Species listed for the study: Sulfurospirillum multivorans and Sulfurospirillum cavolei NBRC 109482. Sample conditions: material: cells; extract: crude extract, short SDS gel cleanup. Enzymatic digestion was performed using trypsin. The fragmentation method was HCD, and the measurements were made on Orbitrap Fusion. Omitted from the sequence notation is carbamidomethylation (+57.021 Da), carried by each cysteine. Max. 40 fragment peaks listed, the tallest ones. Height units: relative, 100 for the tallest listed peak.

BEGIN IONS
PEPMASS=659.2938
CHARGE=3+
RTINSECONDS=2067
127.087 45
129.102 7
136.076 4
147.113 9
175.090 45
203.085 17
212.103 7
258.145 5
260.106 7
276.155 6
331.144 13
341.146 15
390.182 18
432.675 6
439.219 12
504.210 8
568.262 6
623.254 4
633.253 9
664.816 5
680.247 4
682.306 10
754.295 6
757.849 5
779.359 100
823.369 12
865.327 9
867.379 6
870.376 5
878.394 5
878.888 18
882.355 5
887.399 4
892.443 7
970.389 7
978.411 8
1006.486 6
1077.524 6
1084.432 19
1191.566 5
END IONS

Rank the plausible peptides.
AMQMADHNANIPNEYEK
Est. probability: 99%

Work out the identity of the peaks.
y1-H2O 129.10
Y immonium 136.08
y1 147.11
a2 175.09
b2 203.09
int PN 212.10
y2-H2O 258.15
int MQ 260.11
y2 276.16
b3 331.14
int PNE 341.15
y6^2+ 390.18
y3 439.22
int PNEY 504.21
y4 568.26
int PNEYE 633.25
y11^2+ 664.82
y5 682.31
y13^2+ 757.85
y6 779.36
y14^2+ 823.37
y15-H2O^2+ 878.39
y15-NH3^2+ 878.89
y15^2+ 887.40
y7 892.44
b9 970.39
y8 1006.49
y9 1077.52
b10 1084.43
y10 1191.57